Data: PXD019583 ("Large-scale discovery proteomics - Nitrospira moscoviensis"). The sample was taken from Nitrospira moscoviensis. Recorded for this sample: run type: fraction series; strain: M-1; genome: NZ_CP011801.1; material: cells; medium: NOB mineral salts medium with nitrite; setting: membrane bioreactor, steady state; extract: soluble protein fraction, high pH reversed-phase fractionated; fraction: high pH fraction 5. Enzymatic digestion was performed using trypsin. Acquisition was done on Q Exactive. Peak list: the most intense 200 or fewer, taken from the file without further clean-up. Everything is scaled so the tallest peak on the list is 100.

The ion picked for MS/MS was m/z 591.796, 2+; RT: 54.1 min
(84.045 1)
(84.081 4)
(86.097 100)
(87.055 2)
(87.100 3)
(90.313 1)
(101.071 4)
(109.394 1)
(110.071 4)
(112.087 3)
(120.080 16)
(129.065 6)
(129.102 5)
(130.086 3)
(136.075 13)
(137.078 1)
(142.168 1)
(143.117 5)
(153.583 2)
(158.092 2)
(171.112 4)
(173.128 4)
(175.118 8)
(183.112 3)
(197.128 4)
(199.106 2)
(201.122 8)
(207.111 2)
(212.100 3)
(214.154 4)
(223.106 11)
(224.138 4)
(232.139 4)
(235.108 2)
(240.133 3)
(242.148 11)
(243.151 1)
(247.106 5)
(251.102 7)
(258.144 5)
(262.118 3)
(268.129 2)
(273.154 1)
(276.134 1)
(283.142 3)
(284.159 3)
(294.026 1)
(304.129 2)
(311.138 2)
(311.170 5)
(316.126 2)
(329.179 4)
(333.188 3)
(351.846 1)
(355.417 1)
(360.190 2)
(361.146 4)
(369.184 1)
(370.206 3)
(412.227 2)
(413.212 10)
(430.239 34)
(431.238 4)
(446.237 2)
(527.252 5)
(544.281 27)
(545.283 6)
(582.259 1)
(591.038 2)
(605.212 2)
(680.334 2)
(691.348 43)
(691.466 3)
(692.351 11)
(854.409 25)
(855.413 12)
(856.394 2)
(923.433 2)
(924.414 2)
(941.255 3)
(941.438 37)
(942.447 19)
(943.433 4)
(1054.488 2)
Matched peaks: 175.12 is y1 +R; 232.14 is y2 +G; 333.19 is y3 +T; 430.24 is y4 +P; 544.28 is y5 +N; 691.35 is y6 +F; 854.41 is y7 +Y; 941.44 is y8 +S; 129.07 is b2 +AG; 242.15 is b3 +L; 329.18 is b4 +S; 158.09 is y1-17; 412.23 is y4-18; 413.21 is y4-17; 527.25 is y5-17; 923.43 is y8-18; 924.41 is y8-17; 224.14 is b3-18; 311.17 is b4-18; 101.07 is a2; 214.15 is a3; 143.12 is int GL-28; 171.11 is int GL; 173.13 is int LS-28; 183.11 is int LS-18; 199.11 is int PT; 201.12 is int LS; 212.10 is int NP; 223.11 is int SY-28; 240.13 is int GLS-18; 251.10 is int SY; 258.14 is int GLS; 262.12 is int FN; 283.14 is int YF-28; 311.14 is int YF; 86.10 is immonium L/I; 87.06 is immonium N; 112.09 is immonium R-17; 120.08 is immonium F; 136.08 is immonium Y; 87.10 is immonium L/I 13C; 137.08 is immonium Y 13C; 243.15 is b3 13C; 431.24 is y4 13C; 545.28 is y5 13C; 692.35 is y6 13C; 855.41 is y7 13C; 942.45 is y8 13C
Interpretation: AGLSYFNPTGR
Assignment confidence: 0.99
Not ruled out: -
Molecular formula: C53H79N15O16
Calculated mass: 1181.5829 Da
Share of listed intensity explained: 86%
Backbone bonds with an ion: 9 of 10
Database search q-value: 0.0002
Protein match: Uncharacterized protein (NITMOv2_3356, A0A0K2GFL3)
Measured neutral mass: 1181.577 Da
Order not fixed by the main ion series: A1-G2